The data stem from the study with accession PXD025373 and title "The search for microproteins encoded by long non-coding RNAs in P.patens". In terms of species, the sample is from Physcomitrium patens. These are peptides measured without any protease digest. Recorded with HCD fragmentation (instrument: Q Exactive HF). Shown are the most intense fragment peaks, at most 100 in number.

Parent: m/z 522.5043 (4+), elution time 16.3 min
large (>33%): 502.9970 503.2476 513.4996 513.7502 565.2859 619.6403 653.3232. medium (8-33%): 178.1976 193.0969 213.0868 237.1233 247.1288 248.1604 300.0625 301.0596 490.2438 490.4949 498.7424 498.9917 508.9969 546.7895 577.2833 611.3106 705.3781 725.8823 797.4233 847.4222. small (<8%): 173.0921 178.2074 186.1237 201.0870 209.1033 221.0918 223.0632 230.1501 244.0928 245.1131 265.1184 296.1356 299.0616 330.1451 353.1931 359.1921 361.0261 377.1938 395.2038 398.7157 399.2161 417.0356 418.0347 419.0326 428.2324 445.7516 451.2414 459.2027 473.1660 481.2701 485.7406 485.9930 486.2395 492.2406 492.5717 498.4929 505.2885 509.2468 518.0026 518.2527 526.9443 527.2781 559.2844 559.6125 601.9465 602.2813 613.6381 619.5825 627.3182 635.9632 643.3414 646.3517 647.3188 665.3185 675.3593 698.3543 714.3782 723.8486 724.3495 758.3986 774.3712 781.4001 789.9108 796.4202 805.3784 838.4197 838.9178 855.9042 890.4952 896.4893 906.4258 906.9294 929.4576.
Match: [Acetyl]-STYDQTKEMAGKKAEETK (0.99)
Modified residues: acetylation on the N-terminus; Formula: C87H143N23O34S; Precursor mass error: -0.4 ppm; Source protein: Uncharacterized protein (LOC112289949, A9SU24); Protein positions: 2-19; Measured neutral mass: 2085.988 Da; Residues whose order the peaks leave open: G11-K12, A14-E15, T17-K18
Peak assignments: 619.6403 = y16^3 | 653.3232 = y17^3 | 565.2859 = y15^3 | 248.1604 = y2 | 490.2438 = y17^4 | 847.4222 = y15^2 | 490.4949 = y17^4+i | 577.2833 = y5 | 725.8823 = y13^2 | 213.0868 = b2-H2O | 705.3781 = y6 | 546.7895 = y10^2 | 611.3106 = y11^2 | 518.2527 = precursor-NH3^4 | 527.2781 = y14^3+i | 855.9042 = b15^2 | 675.3593 = y12^2 | 353.1931 = y6^2 | 526.9443 = y14^3 | 518.0026 = precursor-H2O^4 | 481.2701 = y9^2 | 789.9108 = y14^2 | 230.1501 = y2-H2O | 838.9178 = y15-NH3^2 | 245.1131 = y4-NH3^2 | 781.4001 = y14-NH3^2 | 445.7516 = y8^2 | 838.4197 = y15-H2O^2 | 890.4952 = y8 | 359.1921 = y3-H2O